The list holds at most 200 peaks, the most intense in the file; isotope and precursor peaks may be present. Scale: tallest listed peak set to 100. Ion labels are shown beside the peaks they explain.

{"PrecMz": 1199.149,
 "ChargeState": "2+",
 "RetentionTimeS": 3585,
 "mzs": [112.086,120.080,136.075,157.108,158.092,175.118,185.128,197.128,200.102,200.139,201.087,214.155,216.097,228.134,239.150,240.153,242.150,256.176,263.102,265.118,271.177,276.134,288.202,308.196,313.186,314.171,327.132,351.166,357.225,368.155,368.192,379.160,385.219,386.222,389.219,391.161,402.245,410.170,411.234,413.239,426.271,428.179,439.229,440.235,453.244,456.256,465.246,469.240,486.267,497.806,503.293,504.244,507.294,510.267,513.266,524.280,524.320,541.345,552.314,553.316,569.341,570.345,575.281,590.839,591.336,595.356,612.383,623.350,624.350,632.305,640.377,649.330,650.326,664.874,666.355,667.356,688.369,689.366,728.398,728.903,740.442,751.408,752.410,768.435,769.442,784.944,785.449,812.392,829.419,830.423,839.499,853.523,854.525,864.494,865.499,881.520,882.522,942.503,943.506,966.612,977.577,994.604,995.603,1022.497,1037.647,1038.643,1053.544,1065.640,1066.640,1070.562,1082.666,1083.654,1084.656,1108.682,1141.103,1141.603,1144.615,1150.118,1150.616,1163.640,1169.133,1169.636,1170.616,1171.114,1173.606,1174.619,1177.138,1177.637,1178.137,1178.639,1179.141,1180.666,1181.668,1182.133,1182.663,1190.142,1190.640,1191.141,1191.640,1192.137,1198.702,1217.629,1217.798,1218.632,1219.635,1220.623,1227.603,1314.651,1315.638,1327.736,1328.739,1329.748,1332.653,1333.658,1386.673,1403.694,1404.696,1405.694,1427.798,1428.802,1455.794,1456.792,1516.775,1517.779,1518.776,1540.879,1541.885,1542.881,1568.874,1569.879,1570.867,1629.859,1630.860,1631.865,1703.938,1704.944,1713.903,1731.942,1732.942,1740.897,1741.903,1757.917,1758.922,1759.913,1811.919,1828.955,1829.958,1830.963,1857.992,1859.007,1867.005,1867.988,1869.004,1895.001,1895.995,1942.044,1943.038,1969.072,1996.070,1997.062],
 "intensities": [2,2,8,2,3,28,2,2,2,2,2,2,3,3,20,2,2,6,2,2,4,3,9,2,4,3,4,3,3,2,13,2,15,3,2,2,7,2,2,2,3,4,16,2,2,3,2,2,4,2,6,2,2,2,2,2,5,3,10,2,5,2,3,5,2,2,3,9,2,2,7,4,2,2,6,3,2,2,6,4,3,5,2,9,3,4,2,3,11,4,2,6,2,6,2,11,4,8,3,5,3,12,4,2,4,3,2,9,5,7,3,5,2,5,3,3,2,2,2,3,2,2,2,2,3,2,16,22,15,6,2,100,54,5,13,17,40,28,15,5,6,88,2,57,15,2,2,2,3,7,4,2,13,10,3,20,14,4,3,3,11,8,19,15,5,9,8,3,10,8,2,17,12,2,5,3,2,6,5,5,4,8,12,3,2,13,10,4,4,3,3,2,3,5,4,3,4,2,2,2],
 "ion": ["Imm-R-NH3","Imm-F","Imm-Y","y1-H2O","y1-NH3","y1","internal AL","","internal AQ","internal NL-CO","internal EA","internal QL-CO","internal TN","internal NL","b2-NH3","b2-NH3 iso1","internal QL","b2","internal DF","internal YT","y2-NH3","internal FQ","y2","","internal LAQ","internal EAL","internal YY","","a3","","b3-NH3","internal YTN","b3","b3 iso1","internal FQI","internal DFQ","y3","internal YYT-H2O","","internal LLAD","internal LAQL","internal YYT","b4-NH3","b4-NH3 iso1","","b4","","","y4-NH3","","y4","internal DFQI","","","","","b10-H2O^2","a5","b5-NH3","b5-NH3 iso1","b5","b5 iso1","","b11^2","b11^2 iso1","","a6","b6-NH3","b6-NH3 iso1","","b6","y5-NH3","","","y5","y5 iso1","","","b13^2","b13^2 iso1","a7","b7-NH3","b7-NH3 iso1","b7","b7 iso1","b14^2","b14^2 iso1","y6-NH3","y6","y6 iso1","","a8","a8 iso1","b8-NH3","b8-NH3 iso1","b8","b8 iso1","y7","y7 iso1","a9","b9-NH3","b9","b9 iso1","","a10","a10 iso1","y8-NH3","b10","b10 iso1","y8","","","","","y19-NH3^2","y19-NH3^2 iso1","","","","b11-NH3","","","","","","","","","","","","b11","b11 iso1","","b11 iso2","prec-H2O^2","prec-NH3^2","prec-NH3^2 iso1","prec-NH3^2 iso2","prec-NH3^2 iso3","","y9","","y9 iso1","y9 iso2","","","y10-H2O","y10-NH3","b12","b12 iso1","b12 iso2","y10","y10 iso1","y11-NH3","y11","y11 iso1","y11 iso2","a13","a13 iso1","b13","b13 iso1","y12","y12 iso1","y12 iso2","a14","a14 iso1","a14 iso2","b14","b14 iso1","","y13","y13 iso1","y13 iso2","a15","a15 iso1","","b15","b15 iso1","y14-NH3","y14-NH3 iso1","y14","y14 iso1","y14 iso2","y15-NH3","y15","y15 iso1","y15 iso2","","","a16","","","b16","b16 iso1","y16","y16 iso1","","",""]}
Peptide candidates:
1. VREALAQLLADFQIYYTNLR, 99%
PTMs: none; Monoisotopic mass: 2396.2852 Da; Share of listed intensity explained: 87%; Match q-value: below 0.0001; Measured neutral mass: 2396.283 Da; Order taken from the database: V1-R2

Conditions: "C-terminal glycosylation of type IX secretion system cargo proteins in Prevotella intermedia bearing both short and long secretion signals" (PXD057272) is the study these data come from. Species sampled: Prevotella intermedia ATCC 25611 = DSM 20706. Experimental condition: strain: ATCC 25611; medium: brain-heart infusion and tryptic soy broth with hemin, vitamin K and cysteine; time: 24 h growth. Peptides were produced with trypsin as the protease. Spectrometer: Orbitrap Fusion Lumos.